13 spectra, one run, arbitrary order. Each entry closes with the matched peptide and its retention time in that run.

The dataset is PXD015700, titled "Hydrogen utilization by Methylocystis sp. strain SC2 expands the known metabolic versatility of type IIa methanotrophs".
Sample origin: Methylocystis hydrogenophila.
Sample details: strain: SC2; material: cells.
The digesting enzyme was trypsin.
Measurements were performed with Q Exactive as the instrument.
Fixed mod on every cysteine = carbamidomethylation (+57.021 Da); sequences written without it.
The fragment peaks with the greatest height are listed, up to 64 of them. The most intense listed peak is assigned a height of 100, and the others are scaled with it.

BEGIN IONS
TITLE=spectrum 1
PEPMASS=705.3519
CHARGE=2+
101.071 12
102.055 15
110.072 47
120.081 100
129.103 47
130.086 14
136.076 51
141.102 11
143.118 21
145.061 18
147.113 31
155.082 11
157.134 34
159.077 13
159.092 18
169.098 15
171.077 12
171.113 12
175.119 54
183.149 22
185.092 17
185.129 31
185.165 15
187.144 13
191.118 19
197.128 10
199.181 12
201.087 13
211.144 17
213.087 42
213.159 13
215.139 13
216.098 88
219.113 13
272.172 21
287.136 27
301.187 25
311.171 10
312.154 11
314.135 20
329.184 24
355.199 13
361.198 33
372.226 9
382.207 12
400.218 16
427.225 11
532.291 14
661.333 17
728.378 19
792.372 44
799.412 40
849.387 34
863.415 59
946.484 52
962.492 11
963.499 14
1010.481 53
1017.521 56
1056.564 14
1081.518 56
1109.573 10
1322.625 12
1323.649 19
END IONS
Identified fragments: 102.055 -> immonium E; 120.081 -> immonium F; 145.061 -> b2; 175.119 -> y1; 216.098 -> b3; 272.172 -> y2; 301.187 -> a4; 311.171 -> b4-H2O; 329.184 -> b4; 372.226 -> a5; 382.207 -> b5-H2O; 400.218 -> b5; 532.291 -> y4; 661.333 -> y5; 728.378 -> y6-CH4SO; 792.372 -> y6; 799.412 -> y7-CH4SO; 863.415 -> y7; 946.484 -> y8-CH4SO; 1010.481 -> y8; 1017.521 -> y9-CH4SO; 1081.518 -> y9
Best candidate: SGAIAFAMELM[Oxidation]PR (very strong, 99%)
Eluted at 84.8 min

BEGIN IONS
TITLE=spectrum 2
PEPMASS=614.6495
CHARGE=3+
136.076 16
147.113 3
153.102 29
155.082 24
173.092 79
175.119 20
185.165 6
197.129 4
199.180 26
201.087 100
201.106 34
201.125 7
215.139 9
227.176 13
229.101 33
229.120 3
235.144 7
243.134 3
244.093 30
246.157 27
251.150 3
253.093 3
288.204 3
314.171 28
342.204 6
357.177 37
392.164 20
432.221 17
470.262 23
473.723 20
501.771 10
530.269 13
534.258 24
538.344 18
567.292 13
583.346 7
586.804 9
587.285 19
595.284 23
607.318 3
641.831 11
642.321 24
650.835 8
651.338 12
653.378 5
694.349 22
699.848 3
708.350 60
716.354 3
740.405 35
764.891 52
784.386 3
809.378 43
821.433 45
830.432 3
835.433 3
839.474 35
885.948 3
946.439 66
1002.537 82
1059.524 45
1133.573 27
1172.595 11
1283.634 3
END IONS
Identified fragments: 136.076 -> immonium Y; 173.092 -> a2; 175.119 -> y1; 199.180 -> int LL-CO; 201.087 -> b2; 201.125 -> int LD-CO; 215.139 -> int EL-CO; 227.176 -> int LL; 229.120 -> int LD; 243.134 -> int EL; 244.093 -> int DQ; 246.157 -> y2; 251.150 -> int LH; 253.093 -> int HD; 314.171 -> b3; 342.204 -> int LLD; 357.177 -> int LDQ; 432.221 -> y4; 470.262 -> int LLDQ; 473.723 -> y8++; 530.269 -> y9++; 586.804 -> y10++; 595.284 -> y5; 641.831 -> y11-H2O++; 642.321 -> y11-NH3++; 650.835 -> y11++; 651.338 -> y11++ isotope; 694.349 -> y6; 708.350 -> y12++; 764.891 -> y13++; 809.378 -> y7; 821.433 -> y14++; 885.948 -> y15++; 946.439 -> y8; 1059.524 -> y9; 1283.634 -> y11-NH3
Best candidate: AELLDQILHDVYGEAR (very strong, 99%)
Eluted at 107.8 min

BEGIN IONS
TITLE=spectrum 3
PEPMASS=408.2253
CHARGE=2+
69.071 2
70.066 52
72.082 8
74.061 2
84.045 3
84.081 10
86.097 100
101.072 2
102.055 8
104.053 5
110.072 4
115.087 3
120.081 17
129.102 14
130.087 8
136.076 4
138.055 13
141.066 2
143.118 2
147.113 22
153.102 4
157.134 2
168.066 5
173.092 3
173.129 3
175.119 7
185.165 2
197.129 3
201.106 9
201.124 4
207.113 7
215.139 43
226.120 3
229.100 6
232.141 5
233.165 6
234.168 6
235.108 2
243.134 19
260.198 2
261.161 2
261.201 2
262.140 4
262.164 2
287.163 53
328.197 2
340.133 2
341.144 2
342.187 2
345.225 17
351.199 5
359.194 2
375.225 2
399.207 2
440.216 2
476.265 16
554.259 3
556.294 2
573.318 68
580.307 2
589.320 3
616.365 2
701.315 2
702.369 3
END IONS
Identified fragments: 70.066 -> immonium P; 84.045 -> immonium E-H2O; 86.097 -> immonium L/I; 102.055 -> immonium E; 104.053 -> immonium M; 175.119 -> y1; 201.106 -> int PM-CO; 215.139 -> a2; 229.100 -> int PM; 232.141 -> y2; 243.134 -> b2; 287.163 -> y5++; 328.197 -> y3-NH3; 342.187 -> int PML; 345.225 -> y3; 399.207 -> int PMLG; 476.265 -> y4; 556.294 -> y5-NH3; 573.318 -> y5
Best candidate: IEPMLGR (very strong, 99%)
Eluted at 40.9 min

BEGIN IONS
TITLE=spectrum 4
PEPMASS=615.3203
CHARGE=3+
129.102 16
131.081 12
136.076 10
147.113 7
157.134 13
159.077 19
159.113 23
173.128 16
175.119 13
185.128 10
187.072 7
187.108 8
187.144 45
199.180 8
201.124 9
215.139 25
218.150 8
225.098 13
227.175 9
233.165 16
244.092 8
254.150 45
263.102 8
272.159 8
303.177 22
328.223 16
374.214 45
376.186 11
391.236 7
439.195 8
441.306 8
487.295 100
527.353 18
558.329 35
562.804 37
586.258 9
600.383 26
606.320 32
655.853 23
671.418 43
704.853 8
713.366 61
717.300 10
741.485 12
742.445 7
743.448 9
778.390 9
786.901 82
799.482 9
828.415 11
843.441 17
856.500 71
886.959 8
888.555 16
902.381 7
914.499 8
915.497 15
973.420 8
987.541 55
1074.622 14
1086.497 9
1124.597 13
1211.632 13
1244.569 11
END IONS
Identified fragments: 131.081 -> a2; 157.134 -> int AI-CO; 159.077 -> b2; 159.113 -> int VS-CO; 173.128 -> int SL-CO; 175.119 -> y1; 185.128 -> int AI; 187.108 -> int VS; 199.180 -> int IL-CO; 201.124 -> int SL; 225.098 -> int SH; 227.175 -> int IL; 254.150 -> b3-H2O; 263.102 -> int FD; 272.159 -> b3; 303.177 -> y3; 374.214 -> y4; 376.186 -> int LFD; 439.195 -> int DVSH; 487.295 -> y5; 562.804 -> y11++; 600.383 -> y6; 606.320 -> y12++; 655.853 -> y13++; 671.418 -> y7; 704.853 -> y14-NH3++; 713.366 -> y14++; 778.390 -> y15-NH3++; 786.901 -> y15++; 799.482 -> y8; 843.441 -> y16++; 856.500 -> y9; 886.959 -> y17++; 987.541 -> y10; 1124.597 -> y11; 1211.632 -> y12; 1244.569 -> b12
Best candidate: ASLFDVSHMGQAILAGAR (very strong, 99%)
Looks chimeric with: TILLLAETAGDAIAPATAK, charge 3, m/z 614.02; its peaks: 147.113 -> y1; 215.139 -> b2; 218.150 -> y2; 328.223 -> b3; 441.306 -> b4; 558.329 -> y6; 742.445 -> y8; 914.499 -> y10
Eluted at 97.8 min

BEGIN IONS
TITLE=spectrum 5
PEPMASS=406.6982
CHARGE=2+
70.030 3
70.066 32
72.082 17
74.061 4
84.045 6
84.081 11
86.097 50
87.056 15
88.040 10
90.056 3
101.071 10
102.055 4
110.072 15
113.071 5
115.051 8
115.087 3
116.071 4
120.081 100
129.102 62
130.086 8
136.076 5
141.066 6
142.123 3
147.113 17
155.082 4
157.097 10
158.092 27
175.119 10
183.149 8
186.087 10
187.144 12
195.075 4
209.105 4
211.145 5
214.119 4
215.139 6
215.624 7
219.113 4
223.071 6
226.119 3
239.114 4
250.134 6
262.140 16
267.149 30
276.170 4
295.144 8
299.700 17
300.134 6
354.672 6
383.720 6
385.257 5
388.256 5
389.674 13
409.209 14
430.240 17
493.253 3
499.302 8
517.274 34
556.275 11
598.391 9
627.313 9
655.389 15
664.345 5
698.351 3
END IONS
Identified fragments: 84.081 -> immonium K-NH3; 87.056 -> a1; 88.040 -> immonium D; 120.081 -> immonium F; 129.102 -> y1-H2O; 130.086 -> y1-NH3; 147.113 -> y1; 158.092 -> a2; 186.087 -> b2; 239.114 -> b3-H2O; 262.140 -> y2; 409.209 -> y3; 556.275 -> y4; 627.313 -> y5; 698.351 -> y6
Best candidate: NAAFFDK (very strong, 99%)
Eluted at 39.3 min

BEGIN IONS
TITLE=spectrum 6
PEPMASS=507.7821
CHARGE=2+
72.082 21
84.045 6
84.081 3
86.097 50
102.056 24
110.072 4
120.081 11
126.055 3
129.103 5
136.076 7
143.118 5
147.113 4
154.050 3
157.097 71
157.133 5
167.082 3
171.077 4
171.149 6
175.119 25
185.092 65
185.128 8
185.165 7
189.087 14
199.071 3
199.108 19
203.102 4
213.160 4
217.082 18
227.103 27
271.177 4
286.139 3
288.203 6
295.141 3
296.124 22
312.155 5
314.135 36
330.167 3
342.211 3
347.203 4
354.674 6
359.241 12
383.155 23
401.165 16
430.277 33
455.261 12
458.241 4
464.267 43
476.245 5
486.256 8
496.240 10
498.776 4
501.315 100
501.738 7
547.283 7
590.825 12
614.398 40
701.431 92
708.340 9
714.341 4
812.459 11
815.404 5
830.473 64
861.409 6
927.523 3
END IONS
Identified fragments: 84.045 -> immonium E-H2O; 86.097 -> immonium L/I; 102.056 -> immonium E; 157.097 -> a2; 157.133 -> int IA-CO; 167.082 -> b2-H2O; 175.119 -> y1; 185.092 -> b2; 185.128 -> int IA; 189.087 -> int ES-CO; 199.071 -> int ES-H2O; 199.108 -> int PE-CO; 217.082 -> int ES; 227.103 -> int PE; 271.177 -> y2-NH3; 286.139 -> a3; 288.203 -> y2; 296.124 -> b3-H2O; 312.155 -> int ESI-H2O; 314.135 -> b3; 330.167 -> int ESI; 342.211 -> y3-NH3; 359.241 -> y3; 383.155 -> b4-H2O; 401.165 -> b4; 430.277 -> y4; 455.261 -> y9-H2O++; 464.267 -> y9++; 496.240 -> b5-H2O; 498.776 -> precursor-H2O++; 501.315 -> y5; 614.398 -> y6; 701.431 -> y7; 812.459 -> y8-H2O; 830.473 -> y8; 927.523 -> y9
Best candidate: SPESIAAALR (very strong, 99%)
Eluted at 56.3 min

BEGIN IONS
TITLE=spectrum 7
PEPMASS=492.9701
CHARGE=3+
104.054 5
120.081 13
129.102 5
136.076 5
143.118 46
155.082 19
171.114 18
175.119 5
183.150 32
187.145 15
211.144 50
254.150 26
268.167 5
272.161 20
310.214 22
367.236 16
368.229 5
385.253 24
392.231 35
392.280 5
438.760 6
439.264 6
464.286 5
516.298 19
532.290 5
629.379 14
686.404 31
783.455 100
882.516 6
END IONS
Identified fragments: 104.054 -> immonium M; 143.118 -> a2; 155.082 -> int PG; 171.114 -> b2; 175.119 -> y1; 183.150 -> int IP-CO; 211.144 -> int IP; 254.150 -> b3-H2O; 268.167 -> int PGI; 272.161 -> b3; 310.214 -> int PIV; 367.236 -> b4-H2O; 368.229 -> y3-NH3; 385.253 -> y3; 392.231 -> y7++; 464.286 -> b5-H2O; 516.298 -> y4; 629.379 -> y5; 686.404 -> y6; 783.455 -> y7; 882.516 -> y8
Best candidate: GITIPIVPGIMPIR (very strong, 99%)
Eluted at 113.1 min

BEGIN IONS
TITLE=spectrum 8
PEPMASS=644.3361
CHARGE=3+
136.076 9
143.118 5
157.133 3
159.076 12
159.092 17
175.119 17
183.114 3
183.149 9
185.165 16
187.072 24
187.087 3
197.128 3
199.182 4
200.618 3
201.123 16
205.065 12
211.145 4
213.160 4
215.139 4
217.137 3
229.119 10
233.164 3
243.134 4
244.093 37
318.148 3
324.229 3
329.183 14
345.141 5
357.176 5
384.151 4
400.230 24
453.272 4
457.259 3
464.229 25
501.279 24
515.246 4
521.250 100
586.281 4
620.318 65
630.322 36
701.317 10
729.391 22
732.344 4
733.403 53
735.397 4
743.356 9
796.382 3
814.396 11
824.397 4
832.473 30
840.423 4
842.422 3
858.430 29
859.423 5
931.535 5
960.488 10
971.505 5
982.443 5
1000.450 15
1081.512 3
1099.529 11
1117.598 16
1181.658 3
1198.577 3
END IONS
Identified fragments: 159.076 -> a2; 175.119 -> y1; 183.114 -> int LS-H2O; 185.165 -> int VL-CO; 187.072 -> b2; 201.123 -> int LS; 213.160 -> int VL; 229.119 -> int DI; 244.093 -> b3; 329.183 -> a4; 345.141 -> int SAAD; 357.176 -> b4; 464.229 -> y4; 515.246 -> b6; 521.250 -> y5; 586.281 -> b7; 620.318 -> y6; 701.317 -> b8; 733.403 -> y7; 735.397 -> y15-H2O++; 796.382 -> b9-H2O; 814.396 -> b9; 832.473 -> y8; 931.535 -> y9; 982.443 -> b11-H2O; 1000.450 -> b11; 1081.512 -> b12-H2O; 1099.529 -> b12; 1117.598 -> y11; 1198.577 -> b13
Best candidate: DAGLSAADIGEVVLVGGMTR (very strong, 99%)
Eluted at 106.1 min

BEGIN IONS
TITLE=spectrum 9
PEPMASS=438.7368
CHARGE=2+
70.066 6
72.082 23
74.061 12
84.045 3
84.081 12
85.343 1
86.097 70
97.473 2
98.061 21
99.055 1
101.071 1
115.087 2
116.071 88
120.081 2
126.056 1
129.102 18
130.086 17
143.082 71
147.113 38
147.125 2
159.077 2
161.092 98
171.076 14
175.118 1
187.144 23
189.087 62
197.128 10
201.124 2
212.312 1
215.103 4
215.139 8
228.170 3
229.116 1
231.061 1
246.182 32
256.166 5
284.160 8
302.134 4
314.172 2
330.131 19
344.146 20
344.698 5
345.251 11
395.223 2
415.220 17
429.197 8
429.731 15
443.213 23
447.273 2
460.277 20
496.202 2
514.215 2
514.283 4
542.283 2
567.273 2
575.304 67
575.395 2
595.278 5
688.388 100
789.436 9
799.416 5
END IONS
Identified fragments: 72.082 -> immonium V; 74.061 -> immonium T; 84.081 -> immonium K-NH3; 86.097 -> immonium L/I; 129.102 -> y1-H2O; 130.086 -> y1-NH3; 147.113 -> y1; 161.092 -> a2; 171.076 -> b2-H2O; 187.144 -> int TL-CO; 189.087 -> b2; 197.128 -> int TL-H2O; 201.124 -> int LD-CO; 215.103 -> int DV; 215.139 -> int TL; 228.170 -> y2-H2O; 229.116 -> int LD; 231.061 -> int DD; 246.182 -> y2; 284.160 -> b3-H2O; 314.172 -> int DVV; 330.131 -> int DDV; 344.146 -> int LDD; 344.698 -> y6++; 345.251 -> y3; 395.223 -> y7++; 429.197 -> int DDVV; 429.731 -> precursor-H2O++; 443.213 -> int LDDV; 460.277 -> y4; 514.215 -> b5-H2O; 575.304 -> y5; 688.388 -> y6; 789.436 -> y7
Best candidate: STLDDVVK (very strong, 99%)
Eluted at 37.7 min

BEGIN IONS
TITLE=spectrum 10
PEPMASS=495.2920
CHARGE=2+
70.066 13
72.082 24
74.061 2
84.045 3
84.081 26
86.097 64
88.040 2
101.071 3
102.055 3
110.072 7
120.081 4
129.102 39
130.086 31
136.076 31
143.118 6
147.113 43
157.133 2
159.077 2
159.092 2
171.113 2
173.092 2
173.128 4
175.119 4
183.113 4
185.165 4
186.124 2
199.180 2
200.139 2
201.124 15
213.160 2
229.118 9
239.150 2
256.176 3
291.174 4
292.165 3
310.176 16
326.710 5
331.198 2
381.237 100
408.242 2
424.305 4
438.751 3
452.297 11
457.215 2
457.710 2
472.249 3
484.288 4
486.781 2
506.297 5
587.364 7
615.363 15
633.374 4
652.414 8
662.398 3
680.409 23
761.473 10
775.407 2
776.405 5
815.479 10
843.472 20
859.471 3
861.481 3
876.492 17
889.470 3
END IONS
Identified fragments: 70.066 -> immonium P; 72.082 -> immonium V; 84.081 -> immonium K-NH3; 86.097 -> immonium L/I; 88.040 -> immonium D; 129.102 -> y1-H2O; 130.086 -> y1-NH3; 136.076 -> immonium Y; 147.113 -> y1; 201.124 -> a2; 229.118 -> b2; 256.176 -> int VR; 291.174 -> b5++; 292.165 -> y2-H2O; 310.176 -> y2; 381.237 -> y6++; 438.751 -> y7++; 452.297 -> int VRPV; 484.288 -> b4; 486.781 -> precursor-NH3++; 506.297 -> y4; 652.414 -> a6; 662.398 -> y5; 680.409 -> b6; 761.473 -> y6; 815.479 -> a7; 843.472 -> b7; 859.471 -> y7-NH3; 876.492 -> y7
Best candidate: LDVRPVYK (very strong, 99%)
Eluted at 35.5 min

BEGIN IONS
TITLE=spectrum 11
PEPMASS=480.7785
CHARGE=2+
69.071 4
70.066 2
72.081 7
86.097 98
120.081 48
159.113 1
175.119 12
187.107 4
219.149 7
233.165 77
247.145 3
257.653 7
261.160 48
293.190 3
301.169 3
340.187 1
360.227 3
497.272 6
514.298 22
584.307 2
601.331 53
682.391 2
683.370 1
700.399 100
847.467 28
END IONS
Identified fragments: 70.066 -> immonium P; 72.081 -> immonium V; 86.097 -> immonium L/I; 120.081 -> immonium F; 159.113 -> int VS-CO; 175.119 -> y1; 187.107 -> int VS; 219.149 -> int FV-CO; 233.165 -> a2; 247.145 -> int FV; 257.653 -> y4++; 261.160 -> b2; 301.169 -> y5++; 340.187 -> int PLE; 360.227 -> b3; 497.272 -> y4-NH3; 514.298 -> y4; 584.307 -> y5-NH3; 601.331 -> y5; 682.391 -> y6-H2O; 683.370 -> y6-NH3; 700.399 -> y6; 847.467 -> y7
Best candidate: IFVSPLER (very strong, 99%)
Eluted at 61.3 min

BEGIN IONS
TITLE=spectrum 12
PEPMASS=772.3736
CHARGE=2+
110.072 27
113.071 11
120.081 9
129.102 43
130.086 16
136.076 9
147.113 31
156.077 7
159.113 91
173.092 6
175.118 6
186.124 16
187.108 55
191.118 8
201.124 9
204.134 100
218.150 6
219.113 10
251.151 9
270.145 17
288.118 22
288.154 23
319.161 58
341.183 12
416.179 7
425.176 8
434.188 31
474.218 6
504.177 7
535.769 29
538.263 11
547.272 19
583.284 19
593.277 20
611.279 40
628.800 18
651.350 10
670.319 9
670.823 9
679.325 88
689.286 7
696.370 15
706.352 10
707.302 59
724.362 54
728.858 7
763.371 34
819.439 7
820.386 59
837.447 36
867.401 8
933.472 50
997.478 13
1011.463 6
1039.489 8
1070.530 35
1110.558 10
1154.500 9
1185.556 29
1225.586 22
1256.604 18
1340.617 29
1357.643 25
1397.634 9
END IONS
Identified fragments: 110.072 -> immonium H; 129.102 -> y1-H2O; 130.086 -> y1-NH3; 147.113 -> y1; 159.113 -> a2; 173.092 -> int TA; 186.124 -> y2-H2O; 187.108 -> b2; 201.124 -> int VT; 204.134 -> y2; 251.151 -> int HL; 270.145 -> b3-H2O; 288.118 -> int TAD; 288.154 -> b3; 319.161 -> y3; 341.183 -> b4-H2O; 416.179 -> y4-H2O; 425.176 -> int TADH; 434.188 -> y4; 474.218 -> b5; 504.177 -> int CLDD; 535.769 -> y9++; 547.272 -> y5; 583.284 -> a6; 593.277 -> y10++; 611.279 -> b6; 628.800 -> y11++; 670.319 -> y12-H2O++; 670.823 -> y12-H2O++ isotope; 679.325 -> y12++; 689.286 -> y6-H2O; 696.370 -> a7; 706.352 -> b7-H2O; 707.302 -> y6; 724.362 -> b7; 728.858 -> y13++; 763.371 -> precursor-H2O++; 819.439 -> b8-H2O; 820.386 -> y7; 837.447 -> b8; 933.472 -> y8; 997.478 -> b9; 1070.530 -> y9; 1110.558 -> b10; 1185.556 -> y10; 1225.586 -> b11; 1256.604 -> y11; 1340.617 -> b12; 1357.643 -> y12; 1397.634 -> b13
Best candidate: SVTADHLICLDDGK (very strong, 99%)
Eluted at 54.7 min

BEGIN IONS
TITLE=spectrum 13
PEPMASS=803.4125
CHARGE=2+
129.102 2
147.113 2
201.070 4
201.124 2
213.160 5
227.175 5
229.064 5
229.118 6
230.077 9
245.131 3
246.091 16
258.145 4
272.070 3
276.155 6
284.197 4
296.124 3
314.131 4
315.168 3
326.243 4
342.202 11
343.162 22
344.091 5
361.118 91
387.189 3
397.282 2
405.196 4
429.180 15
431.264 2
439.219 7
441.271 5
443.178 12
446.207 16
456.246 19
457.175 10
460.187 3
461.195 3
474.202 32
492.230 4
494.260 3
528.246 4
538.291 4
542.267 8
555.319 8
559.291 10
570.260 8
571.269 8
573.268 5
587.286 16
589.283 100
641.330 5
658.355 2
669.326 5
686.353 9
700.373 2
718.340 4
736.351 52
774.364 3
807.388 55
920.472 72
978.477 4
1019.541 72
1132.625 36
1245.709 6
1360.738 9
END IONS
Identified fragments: 129.102 -> y1-H2O; 147.113 -> y1; 201.124 -> int DL-CO; 213.160 -> int LV; 227.175 -> int LL; 229.064 -> b2-NH3; 229.118 -> int DL; 230.077 -> int ND; 245.131 -> int FP; 246.091 -> b2; 258.145 -> y2-H2O; 276.155 -> y2; 284.197 -> int VIA; 326.243 -> int LLV; 342.202 -> int DLL; 343.162 -> int NDL; 344.091 -> b3-NH3; 361.118 -> b3; 387.189 -> y3-H2O; 397.282 -> int LVIA; 405.196 -> y3; 431.264 -> int VIAF; 441.271 -> int DLLV; 443.178 -> int PSEE; 446.207 -> a4; 456.246 -> int NDLL; 457.175 -> b4-NH3; 474.202 -> b4; 492.230 -> y4; 559.291 -> a5; 570.260 -> b5-NH3; 571.269 -> y5-H2O; 587.286 -> b5; 589.283 -> y5; 658.355 -> a6; 669.326 -> b6-NH3; 686.353 -> b6; 718.340 -> y6-H2O; 736.351 -> y6; 807.388 -> y7; 920.472 -> y8; 1019.541 -> y9; 1132.625 -> y10; 1245.709 -> y11; 1360.738 -> y12
Best candidate: MNDLLVIAFPSEEK (very strong, 99%)
Eluted at 99.2 min